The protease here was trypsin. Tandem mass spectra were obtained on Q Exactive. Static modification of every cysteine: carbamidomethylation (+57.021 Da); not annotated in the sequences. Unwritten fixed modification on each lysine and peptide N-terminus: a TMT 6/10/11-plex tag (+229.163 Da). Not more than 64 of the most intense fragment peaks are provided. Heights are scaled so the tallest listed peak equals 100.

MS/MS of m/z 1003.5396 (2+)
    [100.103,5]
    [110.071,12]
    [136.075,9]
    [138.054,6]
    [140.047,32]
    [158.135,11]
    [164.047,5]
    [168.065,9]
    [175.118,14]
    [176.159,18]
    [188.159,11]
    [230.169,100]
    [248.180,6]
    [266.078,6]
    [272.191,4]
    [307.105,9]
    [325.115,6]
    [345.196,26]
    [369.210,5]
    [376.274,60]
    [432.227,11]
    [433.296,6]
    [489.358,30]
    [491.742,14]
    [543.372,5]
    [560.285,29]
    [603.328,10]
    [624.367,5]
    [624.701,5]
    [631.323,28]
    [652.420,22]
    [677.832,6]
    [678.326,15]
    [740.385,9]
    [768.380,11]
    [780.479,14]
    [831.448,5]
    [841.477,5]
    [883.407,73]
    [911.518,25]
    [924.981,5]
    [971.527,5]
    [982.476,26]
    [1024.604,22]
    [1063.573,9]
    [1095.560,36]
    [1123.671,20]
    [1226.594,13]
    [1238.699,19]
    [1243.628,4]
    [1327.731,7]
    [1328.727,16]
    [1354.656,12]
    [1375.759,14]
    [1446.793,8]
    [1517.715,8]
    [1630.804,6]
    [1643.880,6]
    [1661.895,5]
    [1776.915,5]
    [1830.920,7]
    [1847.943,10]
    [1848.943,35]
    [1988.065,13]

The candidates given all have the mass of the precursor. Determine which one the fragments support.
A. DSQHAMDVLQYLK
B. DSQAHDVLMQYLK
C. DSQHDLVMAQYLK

Option B, DSQAHDVLMQYLK. Matched b and y ions: 17 for A, 26 for B and 15 for C.

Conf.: almost certain, 99%
Identified fragments: 376.274 = y1, 489.358 = y2, 652.420 = y3, 780.479 = y4, 911.518 = y5, 1024.604 = y6, 1123.671 = y7, 1238.699 = y8, 1375.759 = y9, 1446.793 = y10, 1661.895 = y12, 831.448 = y12²⁺, 345.196 = b1, 432.227 = b2, 560.285 = b3, 631.323 = b4, 768.380 = b5, 883.407 = b6, 982.476 = b7, 491.742 = b7²⁺, 1095.560 = b8, 1226.594 = b9, 1354.656 = b10, 677.832 = b10²⁺, 1517.715 = b11, 1630.804 = b12, 1643.880 = y12-H2O, 603.328 = a4, 740.385 = a5, 110.071 = imm(H), 136.075 = imm(Y), 230.169 = tag ion